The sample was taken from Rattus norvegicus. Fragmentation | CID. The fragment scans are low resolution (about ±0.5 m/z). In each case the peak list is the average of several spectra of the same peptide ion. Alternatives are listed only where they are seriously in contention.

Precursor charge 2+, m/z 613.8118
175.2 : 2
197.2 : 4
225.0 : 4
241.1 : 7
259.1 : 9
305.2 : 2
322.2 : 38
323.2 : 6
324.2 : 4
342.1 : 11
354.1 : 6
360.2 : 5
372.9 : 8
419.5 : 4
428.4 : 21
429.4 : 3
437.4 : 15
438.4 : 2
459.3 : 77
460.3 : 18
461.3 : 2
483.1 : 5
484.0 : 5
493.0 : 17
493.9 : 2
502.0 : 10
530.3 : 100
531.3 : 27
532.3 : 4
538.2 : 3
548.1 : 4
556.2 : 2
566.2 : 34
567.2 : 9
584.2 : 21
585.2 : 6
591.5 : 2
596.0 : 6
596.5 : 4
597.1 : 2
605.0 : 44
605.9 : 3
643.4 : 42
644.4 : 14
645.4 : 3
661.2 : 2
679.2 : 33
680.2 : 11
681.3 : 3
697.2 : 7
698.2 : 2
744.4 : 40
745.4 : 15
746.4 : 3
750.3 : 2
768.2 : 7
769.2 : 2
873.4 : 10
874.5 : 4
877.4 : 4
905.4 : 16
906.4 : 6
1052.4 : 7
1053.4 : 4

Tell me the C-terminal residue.
That is arginine (R).

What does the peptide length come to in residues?
Residue count: 10.

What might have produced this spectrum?
  Q(-17.03)IEETLAHFR [very strong, 99%]

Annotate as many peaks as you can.
y1 = 175.2, a2 = 197.2, b2 = 225.0, y2-NH3 = 305.2, y2 = 322.2, b3 = 354.1, y6^2 = 372.9, y7-H2O^2 = 428.4, y7^2 = 437.4, y3 = 459.3, y3 M+1 = 460.3, b4 = 483.1, y8^2 = 502.0, y4 = 530.3, y4 M+1 = 531.3, a5 = 556.2, b5-H2O = 566.2, b5 = 584.2, b5 M+1 = 585.2, precursor-H2O^2 = 605.0, y5 = 643.4, y5 M+1 = 644.4, b6 = 697.2, b6 M+1 = 698.2, y6 = 744.4, y6 M+1 = 745.4, b7-H2O = 750.3, y7 = 873.4, y7 M+1 = 874.5, a8 = 877.4, b8 = 905.4, b8 M+1 = 906.4, b9 = 1052.4, b9 M+1 = 1053.4

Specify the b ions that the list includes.
b2, b3, b4, b5, b6, b8 and b9.

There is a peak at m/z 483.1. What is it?
m/z 483.1 is due to b4, that is, the first 4 residues (QIEE), charge 1+.

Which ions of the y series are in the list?
y1, y2, y3, y4, y5, y6, y7 and y8.

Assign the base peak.
m/z 530.3: y4, the last 4 residues (AHFR), charge 1+.